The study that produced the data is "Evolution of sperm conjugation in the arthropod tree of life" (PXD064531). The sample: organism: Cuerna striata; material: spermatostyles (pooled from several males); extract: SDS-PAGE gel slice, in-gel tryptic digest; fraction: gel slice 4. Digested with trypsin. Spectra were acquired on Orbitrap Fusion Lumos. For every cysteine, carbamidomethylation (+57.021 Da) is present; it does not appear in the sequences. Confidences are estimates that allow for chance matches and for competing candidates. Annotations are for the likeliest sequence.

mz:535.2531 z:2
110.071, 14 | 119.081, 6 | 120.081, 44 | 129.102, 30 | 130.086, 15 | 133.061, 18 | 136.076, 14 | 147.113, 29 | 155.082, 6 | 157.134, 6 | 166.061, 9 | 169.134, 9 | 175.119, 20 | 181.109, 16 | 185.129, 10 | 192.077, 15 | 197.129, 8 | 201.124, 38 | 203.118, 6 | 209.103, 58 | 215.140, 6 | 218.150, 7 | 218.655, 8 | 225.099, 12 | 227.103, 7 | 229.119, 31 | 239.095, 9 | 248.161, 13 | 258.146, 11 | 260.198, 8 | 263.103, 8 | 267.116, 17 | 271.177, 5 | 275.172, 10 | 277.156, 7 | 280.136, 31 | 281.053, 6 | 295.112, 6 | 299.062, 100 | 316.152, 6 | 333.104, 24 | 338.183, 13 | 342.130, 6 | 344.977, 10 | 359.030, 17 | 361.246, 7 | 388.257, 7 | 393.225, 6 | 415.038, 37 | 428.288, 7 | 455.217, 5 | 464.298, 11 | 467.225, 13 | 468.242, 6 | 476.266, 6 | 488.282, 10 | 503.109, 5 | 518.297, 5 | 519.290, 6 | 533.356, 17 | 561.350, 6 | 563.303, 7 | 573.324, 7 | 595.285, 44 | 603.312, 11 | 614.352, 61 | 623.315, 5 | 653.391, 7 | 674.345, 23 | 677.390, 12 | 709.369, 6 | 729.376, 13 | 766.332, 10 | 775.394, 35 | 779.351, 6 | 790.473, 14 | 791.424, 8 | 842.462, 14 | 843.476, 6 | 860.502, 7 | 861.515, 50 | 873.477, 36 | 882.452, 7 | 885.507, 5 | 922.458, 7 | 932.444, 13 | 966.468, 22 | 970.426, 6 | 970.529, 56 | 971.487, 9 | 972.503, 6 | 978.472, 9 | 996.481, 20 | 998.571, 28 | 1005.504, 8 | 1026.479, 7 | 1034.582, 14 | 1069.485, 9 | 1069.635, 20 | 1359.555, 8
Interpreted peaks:
mz,ion
175.119,y_1+
488.282,y_4+
603.312,y_5+
674.345,y_6+
775.394,y_7+
922.458,y_8+
295.112,b_2+
271.177,y_2-NH3+
267.116,a_2+
120.081,immonium F
Candidate sequences:
#1 M[Oxidation]FTADEALR (0.90)
Mods: oxidation on M1
Chemical formula: C45H72N12O16S
Calculated mass: 1068.4910 Da
Share of listed intensity explained: 12%
Bonds covered: 6 of 8
Protein match: Enoyl-CoA delta isomerase 1, mitochondrial (g.27778, A0A1B6EQM4)
Measured neutral mass: 1068.492 Da
Stretches of unproven order: E6-L8
Probably co-isolated: AHAILSDLTK, 2+, precursor 534.81. Ions: y_1+ 147.113, b_2+ 209.103, y_2+ 248.161, y_3+ 361.246, b_4+ 393.225, y_5+ 563.303, y_8+ 860.502